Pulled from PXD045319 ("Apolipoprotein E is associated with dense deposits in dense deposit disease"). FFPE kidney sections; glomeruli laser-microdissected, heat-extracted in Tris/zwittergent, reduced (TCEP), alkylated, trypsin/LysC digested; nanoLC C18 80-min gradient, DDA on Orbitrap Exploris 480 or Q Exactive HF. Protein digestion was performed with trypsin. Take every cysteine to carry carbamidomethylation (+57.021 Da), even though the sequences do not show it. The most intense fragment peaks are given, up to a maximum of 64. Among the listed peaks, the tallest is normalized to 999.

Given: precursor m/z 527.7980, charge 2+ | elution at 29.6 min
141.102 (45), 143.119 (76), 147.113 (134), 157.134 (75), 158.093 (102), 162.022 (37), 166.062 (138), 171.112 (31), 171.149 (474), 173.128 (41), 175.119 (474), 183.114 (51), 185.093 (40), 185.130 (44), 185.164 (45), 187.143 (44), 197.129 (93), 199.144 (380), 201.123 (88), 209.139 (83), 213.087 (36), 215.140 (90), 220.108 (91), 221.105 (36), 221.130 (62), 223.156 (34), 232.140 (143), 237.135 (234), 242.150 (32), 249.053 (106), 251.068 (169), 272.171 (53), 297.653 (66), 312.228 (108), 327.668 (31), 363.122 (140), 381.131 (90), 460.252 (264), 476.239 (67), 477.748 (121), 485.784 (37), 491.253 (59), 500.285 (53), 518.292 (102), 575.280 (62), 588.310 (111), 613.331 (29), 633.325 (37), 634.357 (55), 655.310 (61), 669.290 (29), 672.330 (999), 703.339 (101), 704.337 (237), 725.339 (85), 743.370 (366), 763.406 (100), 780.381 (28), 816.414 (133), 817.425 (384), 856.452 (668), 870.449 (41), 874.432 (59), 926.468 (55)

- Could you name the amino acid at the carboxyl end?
  Arginine (R).

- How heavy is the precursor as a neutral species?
  1053.581 Da, from (m/z − 1.00728) × 2.

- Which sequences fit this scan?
  1. VVIAPDTSPR, confident

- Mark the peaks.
  - 175.119: y1
- 272.171: y2
- 460.252: y4
- 575.280: y5
- 672.330: y6
- 743.370: y7
- 856.452: y8
- 199.144: b2
- 312.228: b3
- 158.093: y1-NH3
- 655.310: y6-NH3
- 327.668: y6-H2O^2
- 171.149: a2
- 157.134: internal IA-CO
- 185.093: internal SP
- 185.130: internal IA
- 213.087: internal PD

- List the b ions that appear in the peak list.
  b2 and b3.

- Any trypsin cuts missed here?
  Missed cleavages: none.

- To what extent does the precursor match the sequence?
  -0.4 ppm, based on a calculated m/z of 527.7982.

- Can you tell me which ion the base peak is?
  The ion y6 accounts for m/z 672.330: the last 6 residues (PDTSPR), charge 1+.